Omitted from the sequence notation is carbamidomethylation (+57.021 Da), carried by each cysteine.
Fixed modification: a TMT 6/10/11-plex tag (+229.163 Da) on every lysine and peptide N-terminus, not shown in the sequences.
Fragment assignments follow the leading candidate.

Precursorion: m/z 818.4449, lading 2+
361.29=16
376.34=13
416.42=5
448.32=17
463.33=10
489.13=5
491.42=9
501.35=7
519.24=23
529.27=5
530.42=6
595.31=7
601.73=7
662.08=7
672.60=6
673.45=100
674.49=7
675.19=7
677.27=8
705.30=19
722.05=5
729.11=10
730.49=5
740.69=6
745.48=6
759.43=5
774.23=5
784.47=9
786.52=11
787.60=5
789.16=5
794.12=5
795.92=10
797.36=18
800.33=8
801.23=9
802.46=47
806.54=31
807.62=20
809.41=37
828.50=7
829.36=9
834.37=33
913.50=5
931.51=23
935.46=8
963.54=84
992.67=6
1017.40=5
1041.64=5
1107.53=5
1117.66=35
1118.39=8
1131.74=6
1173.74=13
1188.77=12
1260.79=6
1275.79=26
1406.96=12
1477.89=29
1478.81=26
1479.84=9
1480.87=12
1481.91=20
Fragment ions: 361.29 b1, 376.34 y1, 448.32 b2, 463.33 y2, 491.42 a3, 501.35 b3-H2O, 519.24 b3, 673.45 y4, 674.49 y4 iso1, 705.30 b4, 784.47 y5-H2O, 802.46 y5, 809.41 prec-H2O++, 834.37 b5, 913.50 y6-H2O, 931.51 y6, 935.46 a6, 963.54 b6, 1117.66 y7, 1173.74 b8, 1188.77 y8, 1260.79 b9, 1275.79 y9
Assignment: MSAWEEPLSK 99%
Chemical formula: C68[13C]8H120N14[15N]2O21S
Calculated monoisotopic mass: 1634.8744 Da
Error: +0.5 ppm
Protein: Multidrug resistance-associated protein (PAPYR_4396, A0ABQ8UQM7)
Neutral mass: 1634.875 Da

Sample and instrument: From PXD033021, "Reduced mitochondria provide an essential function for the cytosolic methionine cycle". The sample was prepared from Paratrimastix pyriformis. Sample details: material: cells; tmt channels: differential centrifugation subcellular fractions (LOPIT). Digestion of the proteins employed trypsin. The peptide ions were fragmented by CID; the mass spectrometer was Orbitrap Fusion. Fragments were measured at unit resolution, so match them within 0.5 m/z.